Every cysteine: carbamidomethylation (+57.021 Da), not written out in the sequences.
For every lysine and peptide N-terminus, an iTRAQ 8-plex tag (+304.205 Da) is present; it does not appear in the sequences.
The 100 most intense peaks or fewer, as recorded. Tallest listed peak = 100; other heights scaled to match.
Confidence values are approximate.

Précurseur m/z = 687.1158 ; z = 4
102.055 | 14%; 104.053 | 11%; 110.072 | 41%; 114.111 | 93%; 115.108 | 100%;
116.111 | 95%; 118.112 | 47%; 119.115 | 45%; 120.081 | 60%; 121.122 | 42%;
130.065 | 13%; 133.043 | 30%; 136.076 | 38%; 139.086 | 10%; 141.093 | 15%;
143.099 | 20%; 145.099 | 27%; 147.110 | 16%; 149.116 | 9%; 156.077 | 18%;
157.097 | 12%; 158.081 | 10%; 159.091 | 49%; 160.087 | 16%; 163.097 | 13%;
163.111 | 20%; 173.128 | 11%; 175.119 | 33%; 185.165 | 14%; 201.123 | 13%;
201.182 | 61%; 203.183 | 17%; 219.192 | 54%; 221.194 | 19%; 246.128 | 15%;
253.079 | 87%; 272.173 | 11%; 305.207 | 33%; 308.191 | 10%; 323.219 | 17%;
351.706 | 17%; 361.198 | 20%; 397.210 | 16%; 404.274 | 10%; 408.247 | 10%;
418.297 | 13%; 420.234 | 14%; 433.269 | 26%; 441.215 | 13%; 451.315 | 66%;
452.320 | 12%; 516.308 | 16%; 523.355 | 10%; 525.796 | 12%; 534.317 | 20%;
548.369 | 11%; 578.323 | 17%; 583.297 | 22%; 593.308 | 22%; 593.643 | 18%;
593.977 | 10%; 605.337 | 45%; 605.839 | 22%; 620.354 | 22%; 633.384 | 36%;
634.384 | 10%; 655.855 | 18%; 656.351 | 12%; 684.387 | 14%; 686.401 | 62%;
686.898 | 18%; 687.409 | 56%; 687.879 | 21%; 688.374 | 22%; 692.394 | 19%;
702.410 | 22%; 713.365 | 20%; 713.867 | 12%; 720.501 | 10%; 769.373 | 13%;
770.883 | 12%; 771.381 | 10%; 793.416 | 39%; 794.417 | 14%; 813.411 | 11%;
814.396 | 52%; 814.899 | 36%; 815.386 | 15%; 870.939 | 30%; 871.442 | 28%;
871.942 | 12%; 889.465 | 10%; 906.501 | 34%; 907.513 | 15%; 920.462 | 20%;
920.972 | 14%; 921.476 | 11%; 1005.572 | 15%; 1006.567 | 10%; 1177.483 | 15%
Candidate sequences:
1) QTVCIVLSDDTMQDDKIR, confident, 99%
PTMs: only the fixed ones | Calculated mass: 2744.4298 Da | Precursor mass error: +1.6 ppm | Bonds covered: 13 of 17 | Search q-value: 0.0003 | Protein match: vesicle-fusing ATPase (C7M84_002897, A0A423TPP0) | Location: 61-78 | Organism: Penaeus vannamei | Measured neutral mass: 2744.434 Da | Order not fixed by the main ion series: M12-D15, K16-I17
Annotated peaks: [(104.053, "imm M"), (114.111, "tag reporter"), (115.108, "tag reporter"), (116.111, "tag reporter"), (118.112, "tag reporter"), (119.115, "tag reporter"), (121.122, "tag reporter"), (133.043, "imm C(cam)"), (175.119, "y1"), (433.269, "b1"), (516.308, "b2-H2O"), (534.317, "b2"), (605.337, "y7++"), (605.839, "y7++ M+1"), (633.384, "b3"), (634.384, "b3 M+1"), (655.855, "y8++"), (656.351, "y8++ M+1"), (713.365, "y9++"), (713.867, "y9++ M+1"), (720.501, "y3"), (770.883, "y10++"), (771.381, "y10++ M+1"), (793.416, "b4"), (794.417, "b4 M+1"), (814.396, "y11++"), (814.899, "y11++ M+1"), (870.939, "y12++"), (871.442, "y12++ M+1"), (871.942, "y12++ M+2"), (889.465, "b5-NH3"), (906.501, "b5"), (920.462, "y13++"), (920.972, "y13++ M+1"), (921.476, "y13++ M+2"), (1005.572, "b6"), (1006.567, "b6 M+1")]

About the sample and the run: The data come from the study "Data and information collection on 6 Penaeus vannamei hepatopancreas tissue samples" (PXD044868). The sample was sourced from Penaeus vannamei. Sample details: material: hepatopancreas; treatment: white spot syndrome virus infection; time: 12 h post infection. Digest: trypsin. Run on Q Exactive HF.